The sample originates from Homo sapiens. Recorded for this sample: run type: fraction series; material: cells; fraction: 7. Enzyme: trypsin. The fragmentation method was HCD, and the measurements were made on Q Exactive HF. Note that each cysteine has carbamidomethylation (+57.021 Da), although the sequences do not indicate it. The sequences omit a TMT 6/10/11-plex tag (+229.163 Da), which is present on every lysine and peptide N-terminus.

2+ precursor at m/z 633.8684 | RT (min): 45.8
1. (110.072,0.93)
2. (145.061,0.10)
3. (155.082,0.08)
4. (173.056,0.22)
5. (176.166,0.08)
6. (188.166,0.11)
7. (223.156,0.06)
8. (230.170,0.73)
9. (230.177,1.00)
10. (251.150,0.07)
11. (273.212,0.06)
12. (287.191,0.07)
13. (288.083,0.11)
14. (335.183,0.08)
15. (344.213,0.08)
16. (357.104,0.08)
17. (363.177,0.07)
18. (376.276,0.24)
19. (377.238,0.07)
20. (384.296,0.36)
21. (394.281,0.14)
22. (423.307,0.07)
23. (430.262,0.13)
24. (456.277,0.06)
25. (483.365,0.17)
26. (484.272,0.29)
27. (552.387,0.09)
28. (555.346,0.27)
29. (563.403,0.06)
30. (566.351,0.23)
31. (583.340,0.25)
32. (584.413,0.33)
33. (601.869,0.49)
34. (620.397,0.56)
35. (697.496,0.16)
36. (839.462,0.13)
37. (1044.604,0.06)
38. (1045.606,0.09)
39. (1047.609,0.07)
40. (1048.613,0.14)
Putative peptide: GM(ox)NVPFK
Conf.: good
Alternative assignments: nothing close
PTMs: oxidation on M2
Molecular formula: C52[13C]8H97N11[15N]2O14S
Monoisotopic mass: 1265.7208 Da
Intensity explained: 31%
Bond coverage: 3 of 6
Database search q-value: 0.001
Species: Homo sapiens
Measured neutral mass: 1265.722 Da
Order taken from the database: M2-V4, P5-F6
What each peak is:
230.170: tag ion
287.191: b1
376.276: y1
484.272: b3-64
583.340: b4-64
601.869: p-64^2
620.397: y3